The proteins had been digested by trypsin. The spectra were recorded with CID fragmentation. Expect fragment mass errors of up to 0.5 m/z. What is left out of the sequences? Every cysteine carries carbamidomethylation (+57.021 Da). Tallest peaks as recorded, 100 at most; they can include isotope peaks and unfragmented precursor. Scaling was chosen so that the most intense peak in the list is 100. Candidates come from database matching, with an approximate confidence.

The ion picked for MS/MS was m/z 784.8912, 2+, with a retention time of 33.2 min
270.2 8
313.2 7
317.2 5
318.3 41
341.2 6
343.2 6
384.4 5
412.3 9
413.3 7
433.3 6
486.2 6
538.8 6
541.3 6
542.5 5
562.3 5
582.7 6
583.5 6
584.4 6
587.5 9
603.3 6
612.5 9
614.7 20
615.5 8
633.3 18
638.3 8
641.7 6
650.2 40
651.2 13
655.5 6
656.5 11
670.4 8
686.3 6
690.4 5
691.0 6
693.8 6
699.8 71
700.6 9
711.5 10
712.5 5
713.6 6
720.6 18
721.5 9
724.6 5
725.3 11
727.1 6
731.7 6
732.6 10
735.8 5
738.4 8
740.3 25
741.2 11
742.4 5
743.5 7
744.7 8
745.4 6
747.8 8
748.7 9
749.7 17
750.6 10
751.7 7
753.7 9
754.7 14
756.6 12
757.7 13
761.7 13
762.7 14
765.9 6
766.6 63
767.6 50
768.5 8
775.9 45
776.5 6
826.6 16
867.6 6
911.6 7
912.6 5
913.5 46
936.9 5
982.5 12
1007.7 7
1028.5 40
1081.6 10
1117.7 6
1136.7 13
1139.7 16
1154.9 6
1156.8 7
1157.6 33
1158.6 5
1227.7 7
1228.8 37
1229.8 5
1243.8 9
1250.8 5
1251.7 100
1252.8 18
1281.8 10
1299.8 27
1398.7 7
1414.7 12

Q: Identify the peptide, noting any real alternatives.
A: AVVAAEDSGK(+8)AEDYK(+8)
ID confidence: confident

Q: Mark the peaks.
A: 270.2: b3, 318.3: y2, 341.2: b4, 384.4: a5, 412.3: b5, 433.3: y3, 541.3: b6, 562.3: y4, 633.3: y5, 638.3: b7-H2O, 650.2: y12++, 656.5: b7, 699.8: y13++, 743.5: b8, 749.7: y14++, 775.9: precursor-H2O++, 826.6: y7, 913.5: y8, 1007.7: b11, 1028.5: y9, 1136.7: b12, 1157.6: y10, 1158.6: y10 M+1, 1228.8: y11, 1229.8: y11 M+1, 1251.7: b13, 1252.8: b13 M+1, 1299.8: y12, 1398.7: y13, 1414.7: b14

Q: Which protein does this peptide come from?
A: Uncharacterized protein SAV0968 (SAV0968, Q99VC2), residues 63 to 77.